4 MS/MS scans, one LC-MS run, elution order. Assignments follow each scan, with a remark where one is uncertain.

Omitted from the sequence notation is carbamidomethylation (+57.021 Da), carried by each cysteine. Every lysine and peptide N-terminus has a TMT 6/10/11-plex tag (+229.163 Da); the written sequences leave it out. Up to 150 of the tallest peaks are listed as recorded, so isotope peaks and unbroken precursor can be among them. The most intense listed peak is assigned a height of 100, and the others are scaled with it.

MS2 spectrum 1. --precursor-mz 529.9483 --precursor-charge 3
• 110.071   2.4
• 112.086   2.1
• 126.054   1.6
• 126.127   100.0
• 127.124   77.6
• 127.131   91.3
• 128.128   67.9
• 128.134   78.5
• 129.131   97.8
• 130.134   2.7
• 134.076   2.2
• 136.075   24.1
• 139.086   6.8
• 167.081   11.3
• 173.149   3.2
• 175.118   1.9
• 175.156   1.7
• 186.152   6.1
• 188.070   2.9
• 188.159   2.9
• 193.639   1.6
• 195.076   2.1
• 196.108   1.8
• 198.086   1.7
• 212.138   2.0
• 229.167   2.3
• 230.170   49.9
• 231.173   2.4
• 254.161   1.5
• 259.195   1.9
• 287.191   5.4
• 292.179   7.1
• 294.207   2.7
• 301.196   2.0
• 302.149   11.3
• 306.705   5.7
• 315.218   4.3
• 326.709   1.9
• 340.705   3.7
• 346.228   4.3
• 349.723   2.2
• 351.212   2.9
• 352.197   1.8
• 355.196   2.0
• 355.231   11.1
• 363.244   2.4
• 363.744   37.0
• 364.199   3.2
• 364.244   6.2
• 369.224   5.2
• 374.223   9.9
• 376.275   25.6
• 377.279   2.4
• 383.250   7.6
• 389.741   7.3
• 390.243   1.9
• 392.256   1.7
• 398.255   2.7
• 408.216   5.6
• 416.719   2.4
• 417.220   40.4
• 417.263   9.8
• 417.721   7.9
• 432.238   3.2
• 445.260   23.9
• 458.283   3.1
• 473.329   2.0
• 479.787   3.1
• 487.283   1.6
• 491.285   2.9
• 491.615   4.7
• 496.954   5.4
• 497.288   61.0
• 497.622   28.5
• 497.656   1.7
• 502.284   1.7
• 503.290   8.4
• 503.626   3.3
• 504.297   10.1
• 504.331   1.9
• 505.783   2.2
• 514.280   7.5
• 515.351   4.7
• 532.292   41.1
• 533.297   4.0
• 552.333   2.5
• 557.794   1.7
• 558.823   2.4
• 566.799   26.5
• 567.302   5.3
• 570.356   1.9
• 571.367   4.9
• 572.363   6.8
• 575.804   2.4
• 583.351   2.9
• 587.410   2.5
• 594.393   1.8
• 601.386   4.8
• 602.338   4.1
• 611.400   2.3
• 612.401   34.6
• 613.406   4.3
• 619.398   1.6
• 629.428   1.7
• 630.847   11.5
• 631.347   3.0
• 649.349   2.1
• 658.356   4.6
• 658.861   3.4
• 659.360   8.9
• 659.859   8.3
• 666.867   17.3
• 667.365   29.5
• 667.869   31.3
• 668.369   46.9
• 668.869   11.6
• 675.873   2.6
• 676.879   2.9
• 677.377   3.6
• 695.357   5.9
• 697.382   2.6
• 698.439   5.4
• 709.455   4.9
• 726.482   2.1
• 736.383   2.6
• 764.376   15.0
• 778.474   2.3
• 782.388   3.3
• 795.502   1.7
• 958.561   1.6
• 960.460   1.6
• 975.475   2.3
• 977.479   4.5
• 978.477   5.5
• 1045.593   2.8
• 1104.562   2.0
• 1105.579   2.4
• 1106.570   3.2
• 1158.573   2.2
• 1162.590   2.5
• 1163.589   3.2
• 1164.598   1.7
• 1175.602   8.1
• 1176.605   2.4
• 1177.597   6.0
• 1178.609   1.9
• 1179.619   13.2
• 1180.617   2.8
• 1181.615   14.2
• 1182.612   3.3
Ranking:
1. GSASYS[+79.9663]PPRK (confidence 99%)
Peaks accounted for: reporter at 126.127 | reporter at 129.131 | reporter at 127.131 | reporter at 128.134 | reporter at 127.124 | reporter at 128.128 | precursor-H3PO4³⁺ at 497.288 | cleaved tag at 230.170 | b4 at 532.292 | y4²⁺ at 363.744 | y3-NH3 at 612.401 | precursor-H3PO4³⁺ M+1 at 497.622 | y1 at 376.275 | immonium Y at 136.075 | b3 at 445.260 | b6-H3PO4 at 764.376 | y4-NH3²⁺ at 355.231 | a4 at 504.297 | b2 at 374.223 | a3 at 417.263 | b4-H2O at 514.280 | y4²⁺ M+1 at 364.244 | b5 at 695.357 | y3-NH3²⁺ at 306.705 | b1 at 287.191 | y4-NH3 at 709.455 | y2-NH3 at 515.351 | y3-NH3 M+1 at 613.406 | y3²⁺ at 315.218 | a2 at 346.228 | y9-H3PO4²⁺ at 602.338 | b4 M+1 at 533.297 | y6-H3PO4²⁺ at 479.787 | internal PPR at 351.212 | y7-H3PO4 at 1045.593 | y5-H3PO4²⁺ at 398.255 | reporter at 130.134 | y1 M+1 at 377.279 | y8-H3PO4²⁺ at 558.823 | cleaved tag M+1 at 231.173 | immonium R-NH3 at 112.086 | y4 at 726.482 | a1 at 259.195 | y5-H3PO4 at 795.502 | b9-H3PO4²⁺ at 557.794 | y3 at 629.428 | y6-H3PO4 at 958.561

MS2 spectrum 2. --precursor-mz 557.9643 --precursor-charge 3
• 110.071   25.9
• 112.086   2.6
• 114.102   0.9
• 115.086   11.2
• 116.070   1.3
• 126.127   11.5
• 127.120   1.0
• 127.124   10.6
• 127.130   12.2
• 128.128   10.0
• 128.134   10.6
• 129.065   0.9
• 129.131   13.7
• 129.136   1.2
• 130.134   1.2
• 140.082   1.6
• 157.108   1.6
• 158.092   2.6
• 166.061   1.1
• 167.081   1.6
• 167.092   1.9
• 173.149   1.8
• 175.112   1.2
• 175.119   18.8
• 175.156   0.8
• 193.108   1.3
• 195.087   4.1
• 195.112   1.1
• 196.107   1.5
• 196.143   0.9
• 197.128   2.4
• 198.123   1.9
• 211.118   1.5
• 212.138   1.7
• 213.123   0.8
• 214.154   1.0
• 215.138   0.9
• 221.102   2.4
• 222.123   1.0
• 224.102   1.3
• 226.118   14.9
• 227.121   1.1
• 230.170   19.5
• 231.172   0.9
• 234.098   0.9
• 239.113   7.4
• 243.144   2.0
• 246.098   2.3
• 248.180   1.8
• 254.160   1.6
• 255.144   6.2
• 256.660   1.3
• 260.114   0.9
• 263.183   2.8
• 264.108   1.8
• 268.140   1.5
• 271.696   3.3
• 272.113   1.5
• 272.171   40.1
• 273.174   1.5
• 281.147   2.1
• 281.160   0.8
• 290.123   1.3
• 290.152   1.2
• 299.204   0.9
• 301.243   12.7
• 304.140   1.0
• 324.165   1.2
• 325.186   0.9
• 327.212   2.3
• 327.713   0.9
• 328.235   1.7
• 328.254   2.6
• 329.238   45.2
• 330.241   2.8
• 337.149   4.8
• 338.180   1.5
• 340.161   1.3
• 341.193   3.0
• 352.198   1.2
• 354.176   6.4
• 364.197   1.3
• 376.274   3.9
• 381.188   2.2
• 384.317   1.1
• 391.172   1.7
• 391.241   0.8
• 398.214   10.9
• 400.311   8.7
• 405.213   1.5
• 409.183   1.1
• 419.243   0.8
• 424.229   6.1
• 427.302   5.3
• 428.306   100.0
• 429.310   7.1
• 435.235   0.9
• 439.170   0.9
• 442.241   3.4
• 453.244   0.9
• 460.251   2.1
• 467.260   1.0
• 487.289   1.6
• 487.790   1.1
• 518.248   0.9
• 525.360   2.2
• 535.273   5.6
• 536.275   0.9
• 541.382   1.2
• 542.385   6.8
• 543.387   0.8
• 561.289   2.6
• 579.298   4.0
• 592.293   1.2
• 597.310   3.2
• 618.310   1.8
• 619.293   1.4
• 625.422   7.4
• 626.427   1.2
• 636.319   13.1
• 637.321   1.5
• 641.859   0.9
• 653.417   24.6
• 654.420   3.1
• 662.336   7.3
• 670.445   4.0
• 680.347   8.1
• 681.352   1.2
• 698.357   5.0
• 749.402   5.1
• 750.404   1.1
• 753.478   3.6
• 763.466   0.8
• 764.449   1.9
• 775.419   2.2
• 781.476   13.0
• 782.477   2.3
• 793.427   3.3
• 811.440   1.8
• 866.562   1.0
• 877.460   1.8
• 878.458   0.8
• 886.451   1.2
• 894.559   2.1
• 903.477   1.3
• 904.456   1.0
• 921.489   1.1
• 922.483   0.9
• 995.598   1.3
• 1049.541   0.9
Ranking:
1. VVPQQITHTS[+79.9663]PR (confidence 85%)
2. VVPQQIT[+79.9663]HTSPR (confidence 10%)
The fragments leave the site open.
Peaks accounted for, taking the likeliest candidate: b2 at 428.306 | b1 at 329.238 | y2 at 272.171 | immonium H at 110.071 | b4 at 653.417 | cleaved tag at 230.170 | y1 at 175.119 | internal PQ at 226.118 | reporter at 129.131 | b5 at 781.476 | a1 at 301.243 | reporter at 127.130 | reporter at 126.127 | reporter at 127.124 | reporter at 128.134 | reporter at 128.128 | a2 at 400.311 | y6-H3PO4 at 680.347 | a4 at 625.422 | internal TH at 239.113 | b2 M+1 at 429.310 | internal PQQ at 354.176 | y2-NH3 at 255.144 | y5-H3PO4 at 579.298 | a5 at 753.478 | y4-H3PO4 at 442.241 | y7-H3PO4 at 793.427 | b4 M+1 at 654.420 | y3-H3PO4 at 341.193 | b1 M+1 at 330.241 | immonium R-NH3 at 112.086 | y1-NH3 at 158.092 | internal TH-H2O at 221.102 | internal VP at 197.128 | b5 M+1 at 782.477 | b3 at 525.360 | b6 at 894.559 | internal PQ-CO at 198.123 | b5-NH3 at 764.449 | y1-H2O at 157.108 | y2-H2O at 254.160 | y2 M+1 at 273.174 | internal TH-CO at 211.118 | b7 at 995.598 | internal THT at 340.161 | reporter at 129.136 | y6-H3PO4 M+1 at 681.352 | a4 M+1 at 626.427 | y5-H3PO4²⁺ at 290.152 | reporter at 130.134 | internal ITH at 352.198 | y8-H3PO4 at 921.489 | internal PQ M+1 at 227.121 | a6 at 866.562 | internal PQQI at 467.260 | reporter at 127.120 | internal VPQQ at 453.244 | y3 at 439.170 | internal IT at 215.138 | cleaved tag M+1 at 231.172 | internal VPQ at 325.186 | y9-H3PO4 at 1049.541 | b5-H2O at 763.466

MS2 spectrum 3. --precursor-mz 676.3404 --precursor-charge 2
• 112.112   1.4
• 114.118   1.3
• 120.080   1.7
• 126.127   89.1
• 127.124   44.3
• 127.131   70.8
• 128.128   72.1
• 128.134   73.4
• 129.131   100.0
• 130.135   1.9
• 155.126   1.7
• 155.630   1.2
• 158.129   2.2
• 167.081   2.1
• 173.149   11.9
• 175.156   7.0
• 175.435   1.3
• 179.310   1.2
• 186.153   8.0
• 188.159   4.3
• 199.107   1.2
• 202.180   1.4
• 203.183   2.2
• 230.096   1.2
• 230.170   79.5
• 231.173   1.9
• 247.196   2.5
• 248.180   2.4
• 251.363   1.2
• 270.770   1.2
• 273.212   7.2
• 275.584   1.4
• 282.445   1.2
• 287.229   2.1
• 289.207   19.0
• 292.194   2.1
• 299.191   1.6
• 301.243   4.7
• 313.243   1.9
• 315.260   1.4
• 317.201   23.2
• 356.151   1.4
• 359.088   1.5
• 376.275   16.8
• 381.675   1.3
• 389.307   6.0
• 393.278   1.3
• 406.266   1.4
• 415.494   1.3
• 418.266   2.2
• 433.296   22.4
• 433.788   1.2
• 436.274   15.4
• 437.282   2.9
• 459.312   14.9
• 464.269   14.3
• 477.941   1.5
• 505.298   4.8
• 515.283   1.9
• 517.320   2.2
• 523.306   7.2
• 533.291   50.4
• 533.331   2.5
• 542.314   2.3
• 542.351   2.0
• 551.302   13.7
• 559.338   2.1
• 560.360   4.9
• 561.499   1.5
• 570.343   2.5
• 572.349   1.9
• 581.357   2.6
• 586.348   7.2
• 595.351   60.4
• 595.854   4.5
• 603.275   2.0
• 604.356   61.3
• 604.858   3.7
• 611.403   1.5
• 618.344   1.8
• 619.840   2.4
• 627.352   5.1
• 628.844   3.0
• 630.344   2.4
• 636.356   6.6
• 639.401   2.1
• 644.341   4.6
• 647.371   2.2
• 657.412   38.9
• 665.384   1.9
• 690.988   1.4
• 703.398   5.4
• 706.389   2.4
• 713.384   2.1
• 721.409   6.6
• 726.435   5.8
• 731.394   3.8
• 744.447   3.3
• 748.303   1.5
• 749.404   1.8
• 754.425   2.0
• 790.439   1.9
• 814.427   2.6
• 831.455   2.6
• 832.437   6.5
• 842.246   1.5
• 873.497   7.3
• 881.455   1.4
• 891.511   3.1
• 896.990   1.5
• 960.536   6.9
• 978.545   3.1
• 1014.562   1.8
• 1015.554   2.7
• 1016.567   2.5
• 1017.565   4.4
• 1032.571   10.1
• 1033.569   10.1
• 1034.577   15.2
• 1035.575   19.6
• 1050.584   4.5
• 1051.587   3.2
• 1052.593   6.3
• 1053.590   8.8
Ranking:
1. SFS[+79.9663]PTM[+15.9949]K (confidence 90%)
2. SFSPT[+79.9663]M[+15.9949]K (confidence 5%)
The fragments leave the site open.
Peaks accounted for, taking the likeliest candidate: reporter at 129.131 | reporter at 126.127 | cleaved tag at 230.170 | reporter at 128.134 | reporter at 128.128 | reporter at 127.131 | b3-H3PO4 at 533.291 | reporter at 127.124 | y4-CH4SO at 657.412 | b1 at 317.201 | a1 at 289.207 | y1 at 376.275 | a2 at 436.274 | y2-CH4SO at 459.312 | b2 at 464.269 | y2 at 523.306 | y4 at 721.409 | y4-H2O at 703.398 | precursor-H3PO4²⁺ at 627.352 | y3-CH4SO at 560.360 | y2-H2O at 505.298 | precursor-CH4SO²⁺ at 644.341 | b5-H3PO4 at 731.394 | a2 M+1 at 437.282 | b4-H3PO4 at 630.344 | a3 at 603.275 | cleaved tag M+1 at 231.173 | reporter at 130.135 | immonium F at 120.080

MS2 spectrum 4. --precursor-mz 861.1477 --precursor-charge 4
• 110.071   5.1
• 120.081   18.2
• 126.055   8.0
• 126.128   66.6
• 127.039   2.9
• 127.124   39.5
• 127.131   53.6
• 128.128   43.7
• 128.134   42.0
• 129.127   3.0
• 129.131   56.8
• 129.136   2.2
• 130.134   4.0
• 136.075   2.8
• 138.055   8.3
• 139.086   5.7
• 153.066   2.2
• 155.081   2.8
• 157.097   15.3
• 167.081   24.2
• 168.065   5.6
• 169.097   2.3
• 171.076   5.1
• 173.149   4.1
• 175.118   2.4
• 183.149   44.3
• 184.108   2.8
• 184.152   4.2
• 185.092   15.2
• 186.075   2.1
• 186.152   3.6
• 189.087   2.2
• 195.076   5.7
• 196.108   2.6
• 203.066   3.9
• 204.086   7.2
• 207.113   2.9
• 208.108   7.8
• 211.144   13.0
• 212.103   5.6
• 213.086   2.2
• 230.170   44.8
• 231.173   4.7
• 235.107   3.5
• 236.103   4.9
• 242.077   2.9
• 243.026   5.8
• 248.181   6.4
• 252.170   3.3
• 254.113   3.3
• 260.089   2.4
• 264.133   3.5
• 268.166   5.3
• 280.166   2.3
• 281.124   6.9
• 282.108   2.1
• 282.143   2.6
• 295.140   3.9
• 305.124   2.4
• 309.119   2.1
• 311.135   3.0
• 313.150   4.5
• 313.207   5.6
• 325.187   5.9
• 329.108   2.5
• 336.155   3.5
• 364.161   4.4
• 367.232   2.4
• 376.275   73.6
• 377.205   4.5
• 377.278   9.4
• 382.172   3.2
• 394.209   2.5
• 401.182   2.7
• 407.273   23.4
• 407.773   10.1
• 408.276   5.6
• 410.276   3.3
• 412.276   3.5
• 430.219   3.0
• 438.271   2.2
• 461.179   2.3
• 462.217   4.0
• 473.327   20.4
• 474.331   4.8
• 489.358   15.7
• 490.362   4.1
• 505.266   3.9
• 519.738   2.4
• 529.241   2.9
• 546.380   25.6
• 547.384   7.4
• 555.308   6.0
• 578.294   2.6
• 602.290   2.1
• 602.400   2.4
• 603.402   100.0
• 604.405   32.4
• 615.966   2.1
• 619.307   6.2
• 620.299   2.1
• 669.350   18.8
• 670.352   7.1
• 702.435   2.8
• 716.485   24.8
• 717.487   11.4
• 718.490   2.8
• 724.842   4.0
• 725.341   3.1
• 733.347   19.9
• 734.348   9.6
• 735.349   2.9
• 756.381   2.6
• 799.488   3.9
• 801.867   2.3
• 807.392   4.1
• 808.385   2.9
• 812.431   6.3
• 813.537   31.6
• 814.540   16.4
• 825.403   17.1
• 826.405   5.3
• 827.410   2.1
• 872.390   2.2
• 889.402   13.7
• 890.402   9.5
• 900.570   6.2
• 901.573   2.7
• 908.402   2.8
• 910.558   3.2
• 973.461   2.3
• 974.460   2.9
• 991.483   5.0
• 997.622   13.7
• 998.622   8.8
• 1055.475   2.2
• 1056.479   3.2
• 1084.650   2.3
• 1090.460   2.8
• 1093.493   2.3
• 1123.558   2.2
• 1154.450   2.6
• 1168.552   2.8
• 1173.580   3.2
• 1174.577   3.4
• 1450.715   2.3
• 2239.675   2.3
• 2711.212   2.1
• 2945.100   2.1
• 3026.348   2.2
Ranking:
1. M[+15.9949]QNNSS[+79.9663]PSIS[+79.9663]PNTSFTSDGSPSPLGGIK (confidence 35%)
2. M[+15.9949]QNNS[+79.9663]SPSIS[+79.9663]PNTSFTSDGSPSPLGGIK (confidence 10%)
3. M[+15.9949]QNNSS[+79.9663]PS[+79.9663]ISPNTSFTSDGSPSPLGGIK (confidence 5%)
4. M[+15.9949]QNNSS[+79.9663]PSISPNTS[+79.9663]FTSDGSPSPLGGIK (confidence 5%)
5. another sequence or form (confidence 45%)
The fragments leave the site open.
Peaks accounted for, taking the likeliest candidate: y4 at 603.402 | y1 at 376.275 | reporter at 126.128 | reporter at 129.131 | reporter at 127.131 | cleaved tag at 230.170 | internal PL-CO at 183.149 | reporter at 128.128 | reporter at 128.134 | reporter at 127.124 | y4 M+1 at 604.405 | y6 at 813.537 | y3 at 546.380 | y5 at 716.485 | internal PS-H2O at 167.081 | y6²⁺ at 407.273 | b4 at 733.347 | b4-CH4SO at 669.350 | immonium F at 120.081 | y6 M+1 at 814.540 | y2 at 489.358 | internal PS-CO at 157.097 | internal PS at 185.092 | b6-H3PO4 at 889.402 | y8 at 997.622 | internal PL at 211.144 | y5 M+1 at 717.487 | y6²⁺ M+1 at 407.773 | b4 M+1 at 734.348 | b6-H3PO4 M+1 at 890.402 | y1 M+1 at 377.278 | y8 M+1 at 998.622 | y3 M+1 at 547.384 | b4-CH4SO M+1 at 670.352 | b3 at 619.307 | y7 at 900.570 | b3-CH4SO at 555.308 | internal PLGG at 325.187 | y6²⁺ M+2 at 408.276 | internal PN at 212.103 | internal PLG at 268.166 | internal TS-H2O at 171.076 | cleaved tag M+1 at 231.173 | b1 at 377.205 | internal PNT at 313.150 | internal PL-CO M+1 at 184.152 | y2 M+1 at 490.362 | reporter at 130.134 | b2 at 505.266 | internal SD at 203.066 | internal PNT-H2O at 295.140 | internal SF at 235.107 | internal TSF at 336.155 | internal PSP-H2O at 264.133 | reporter at 129.127 | b4 M+2 at 735.349 | internal SF-CO at 207.113 | internal SDG-H2O at 242.077 | internal PN-CO at 184.108 | y5 M+2 at 718.490 | y7 M+1 at 901.573 | b5-CH4SO at 756.381 | internal PSP at 282.143 | internal SDG at 260.089 | y9 at 1084.650 | internal PLGGI at 438.271 | reporter at 129.136 | internal TS at 189.087

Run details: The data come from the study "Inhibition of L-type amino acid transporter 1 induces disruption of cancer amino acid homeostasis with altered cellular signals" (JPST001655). organism=Homo sapiens. Conditions of this sample: material: biliary tract cancer cells; strain: KKU-100; time: 15 min; extract: Fe(III)-IMAC phosphopeptide enrichment. Digestion was done with trypsin. Measurements were performed with Q Exactive as the instrument.